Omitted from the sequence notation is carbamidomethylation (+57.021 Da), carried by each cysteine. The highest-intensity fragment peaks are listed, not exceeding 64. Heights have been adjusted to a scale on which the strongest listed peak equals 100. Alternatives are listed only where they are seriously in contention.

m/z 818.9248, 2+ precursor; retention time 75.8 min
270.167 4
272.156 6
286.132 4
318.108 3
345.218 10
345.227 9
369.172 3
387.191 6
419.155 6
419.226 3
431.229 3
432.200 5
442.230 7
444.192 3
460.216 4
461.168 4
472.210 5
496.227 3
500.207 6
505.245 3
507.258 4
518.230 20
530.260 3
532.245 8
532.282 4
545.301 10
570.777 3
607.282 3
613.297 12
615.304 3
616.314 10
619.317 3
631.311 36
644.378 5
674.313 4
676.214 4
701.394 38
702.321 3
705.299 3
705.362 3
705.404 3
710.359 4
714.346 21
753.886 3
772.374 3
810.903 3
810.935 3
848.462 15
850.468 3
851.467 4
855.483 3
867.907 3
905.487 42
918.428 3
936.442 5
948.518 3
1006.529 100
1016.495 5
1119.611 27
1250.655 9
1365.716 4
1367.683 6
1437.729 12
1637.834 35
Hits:
1. TVADMITGFGVAEAVR 99%
PTMs: none
Elemental formula: C71H117N19O23S
Theoretical neutral mass: 1635.8290 Da
Error: +3.7 ppm
Order not shown by the fragments: T1-A3, A12-E13, A14-R16
Marked peaks:
- 272.156: b3
- 345.227: y3
- 369.172: b4-H2O
- 387.191: b4
- 419.226: ITGF internal
- 518.230: b5
- 545.301: y5
- 613.297: b6-H2O
- 631.311: b6
- 644.378: y6
- 701.394: y7
- 710.359: y14-NH3 2+
- 714.346: b7-H2O
- 848.462: y8
- 905.487: y9
- 918.428: b9-H2O
- 936.442: b9
- 1006.529: y10
- 1119.611: y11
- 1250.655: y12

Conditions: Species: Flavobacterium johnsoniae. Proteins were cut into peptides with trypsin. The instrument was timsTOF Pro.